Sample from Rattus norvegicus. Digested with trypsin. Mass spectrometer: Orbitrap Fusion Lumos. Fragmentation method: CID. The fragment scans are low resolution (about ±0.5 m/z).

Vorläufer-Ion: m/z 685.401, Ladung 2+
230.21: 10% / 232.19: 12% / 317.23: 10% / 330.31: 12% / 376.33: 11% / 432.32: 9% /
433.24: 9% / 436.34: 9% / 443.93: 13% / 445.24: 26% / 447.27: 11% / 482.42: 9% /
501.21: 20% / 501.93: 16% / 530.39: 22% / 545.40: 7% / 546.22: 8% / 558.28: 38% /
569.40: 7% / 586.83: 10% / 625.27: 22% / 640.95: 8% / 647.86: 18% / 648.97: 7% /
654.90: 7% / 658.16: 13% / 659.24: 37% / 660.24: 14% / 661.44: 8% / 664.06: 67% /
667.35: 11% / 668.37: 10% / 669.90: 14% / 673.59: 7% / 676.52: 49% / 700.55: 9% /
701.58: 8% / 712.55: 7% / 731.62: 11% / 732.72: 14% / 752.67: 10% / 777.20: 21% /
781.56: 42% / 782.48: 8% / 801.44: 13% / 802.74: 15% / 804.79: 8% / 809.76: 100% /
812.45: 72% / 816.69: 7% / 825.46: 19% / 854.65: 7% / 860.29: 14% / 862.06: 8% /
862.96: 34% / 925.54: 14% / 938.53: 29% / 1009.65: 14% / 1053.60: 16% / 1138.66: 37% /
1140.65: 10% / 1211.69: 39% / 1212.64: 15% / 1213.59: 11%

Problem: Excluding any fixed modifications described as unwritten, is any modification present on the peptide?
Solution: Yes. Modification entry: a TMT 6/10/11-plex tag on the N-terminus.

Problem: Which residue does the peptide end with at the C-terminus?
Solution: Residue: arginine (R).

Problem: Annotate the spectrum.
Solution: y2 at 232.19 | y4 at 432.32 | y5 at 545.40 | y8 at 812.45 | y9 at 925.54 | y10 at 1053.60 | b1 at 317.23 | b2 at 445.24 | b3 at 558.28 | b5 at 712.55 | b6 at 825.46 | b7 at 938.53 | b8 at 1009.65 | b9 at 1138.66 | a3 at 530.39 | p-H2O++ at 676.52

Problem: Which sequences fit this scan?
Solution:
1. (+229.16)-SQLPGIIAEGR (99%)

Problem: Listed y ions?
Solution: y2, y4, y5, y8, y9 and y10.